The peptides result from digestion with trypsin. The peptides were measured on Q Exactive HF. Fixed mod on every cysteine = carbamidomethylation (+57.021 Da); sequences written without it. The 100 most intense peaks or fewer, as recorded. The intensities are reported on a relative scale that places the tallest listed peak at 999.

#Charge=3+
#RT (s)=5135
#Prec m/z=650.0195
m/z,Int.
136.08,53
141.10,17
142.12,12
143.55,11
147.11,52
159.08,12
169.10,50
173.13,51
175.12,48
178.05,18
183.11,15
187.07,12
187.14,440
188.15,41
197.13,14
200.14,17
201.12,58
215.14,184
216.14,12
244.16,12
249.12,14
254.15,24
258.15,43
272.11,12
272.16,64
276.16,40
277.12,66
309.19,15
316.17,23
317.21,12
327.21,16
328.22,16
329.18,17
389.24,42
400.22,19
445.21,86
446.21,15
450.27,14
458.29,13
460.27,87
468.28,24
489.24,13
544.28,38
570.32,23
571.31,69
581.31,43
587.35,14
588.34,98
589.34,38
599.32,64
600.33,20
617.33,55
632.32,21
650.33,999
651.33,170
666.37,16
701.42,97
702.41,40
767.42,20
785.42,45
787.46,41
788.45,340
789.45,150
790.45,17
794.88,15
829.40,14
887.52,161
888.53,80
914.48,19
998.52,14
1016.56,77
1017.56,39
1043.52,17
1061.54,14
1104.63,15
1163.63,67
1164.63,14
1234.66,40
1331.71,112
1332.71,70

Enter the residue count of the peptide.
18 residues long.

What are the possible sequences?
- TILGTMPAFEVSLQALQ[Deamidated]K [0.99]

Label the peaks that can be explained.
141.10 [int PA-CO], 147.11 [y1+], 159.08 [int GT], 169.10 [int PA], 173.13 [int SL-CO], 183.11 [int SL-H2O], 187.14 [a2+], 188.15 [a2+ M+1], 197.13 [b2-H2O+], 201.12 [int SL], 215.14 [b2+], 216.14 [b2+ M+1], 254.15 [int LGT-H2O], 258.15 [y2-H2O+], 272.16 [int LGT], 276.16 [y2+], 277.12 [int FE], 316.17 [int PAF], 328.22 [b3+], 329.18 [int SLQ], 389.24 [y3+], 400.22 [int SLQA], 445.21 [int PAFE], 446.21 [int PAFE M+1], 460.27 [y4+], 468.28 [b5-H2O+], 571.31 [y5-NH3+], 588.34 [y5+], 589.34 [y5+ M+1], 599.32 [b6-H2O+], 600.33 [b6-H2O+ M+1], 617.33 [b6+], 666.37 [y12++], 701.42 [y6+], 767.42 [b8-H2O+], 785.42 [b8+], 788.45 [y7+], 789.45 [y7+ M+1], 887.52 [y8+], 888.53 [y8+ M+1], 914.48 [b9-H2O+], 1016.56 [y9+], 1017.56 [y9+ M+1], 1043.52 [b10-H2O+], 1061.54 [b10+], 1163.63 [y10+], 1164.63 [y10+ M+1], 1234.66 [y11+], 1331.71 [y12+], 1332.71 [y12+ M+1]

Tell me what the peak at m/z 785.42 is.
m/z 785.42: b8+, the first 8 residues (TILGTMPA), charge 1+.

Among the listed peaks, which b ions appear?
b2, b3, b6, b8 and b10.